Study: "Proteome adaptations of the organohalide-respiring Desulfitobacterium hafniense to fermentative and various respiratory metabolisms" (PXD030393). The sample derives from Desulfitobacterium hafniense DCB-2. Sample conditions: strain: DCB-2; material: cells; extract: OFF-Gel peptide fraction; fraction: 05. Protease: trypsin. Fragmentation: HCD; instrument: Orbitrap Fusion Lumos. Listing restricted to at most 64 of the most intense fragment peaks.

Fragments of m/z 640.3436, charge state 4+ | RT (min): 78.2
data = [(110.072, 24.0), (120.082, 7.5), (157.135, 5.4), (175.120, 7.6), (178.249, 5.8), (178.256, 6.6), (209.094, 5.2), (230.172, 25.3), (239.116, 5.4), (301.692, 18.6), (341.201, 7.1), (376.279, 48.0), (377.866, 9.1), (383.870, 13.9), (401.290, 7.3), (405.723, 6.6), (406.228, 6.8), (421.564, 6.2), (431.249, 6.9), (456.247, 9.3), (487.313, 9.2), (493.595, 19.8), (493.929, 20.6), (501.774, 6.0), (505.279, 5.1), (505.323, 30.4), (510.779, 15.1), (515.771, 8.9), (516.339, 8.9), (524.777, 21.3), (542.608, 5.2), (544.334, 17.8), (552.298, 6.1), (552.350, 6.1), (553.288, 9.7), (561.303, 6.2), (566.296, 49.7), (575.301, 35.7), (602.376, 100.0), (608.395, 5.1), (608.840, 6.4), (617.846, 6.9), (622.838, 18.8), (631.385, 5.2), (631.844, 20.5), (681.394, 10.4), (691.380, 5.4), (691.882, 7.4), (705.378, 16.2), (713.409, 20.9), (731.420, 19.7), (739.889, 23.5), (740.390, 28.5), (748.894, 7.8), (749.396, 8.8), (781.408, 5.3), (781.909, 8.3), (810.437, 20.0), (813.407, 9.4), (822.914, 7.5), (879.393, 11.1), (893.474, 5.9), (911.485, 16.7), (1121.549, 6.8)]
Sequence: [+229.1629]-GSGIHETHTLFSM[+15.9949]AIEPEK[+229.1629]
Chance of being right: 0.99
PTMs: a TMT 6/10/11-plex tag on the N-terminus, oxidation on M13 and a TMT 6/10/11-plex tag on K19
Elemental formula: C107[13C]8H182N26[15N]2O35S
Error: +7.8 ppm
Cleavages seen: 14 of 18
Protein: Nitrogen regulatory protein P-II (Dhaf_1144, B8G0Y8)
Residues: 157-175
Observed mass: 2557.345 Da
Order not shown by the fragments: G1-G3, M13-I15
Peak annotations:
ion	m/z
H immonium	110.072
F immonium	120.082
tag ion	230.172
internal TH	239.116
y3^2	301.692
b5^2	341.201
y1	376.279
b9^3	383.870
b6^2	405.723
b6^2 13C	406.228
b10^3	421.564
b3	431.249
b7^2	456.247
y2-18	487.313
y2	505.323
b8-18^2	515.771
a4	516.339
b8^2	524.777
b4	544.334
b9-18^2	566.296
b9^2	575.301
y3	602.376
b10-18^2	622.838
b10^2	631.844
b5	681.394
b11^2	705.378
y4-18	713.409
y4	731.420
b12-18^2	739.889
b12-18^2 13C	740.390
b12^2	748.894
b12^2 13C	749.396
b6	810.437
b13-18^2	813.407
b7-18	893.474
b7	911.485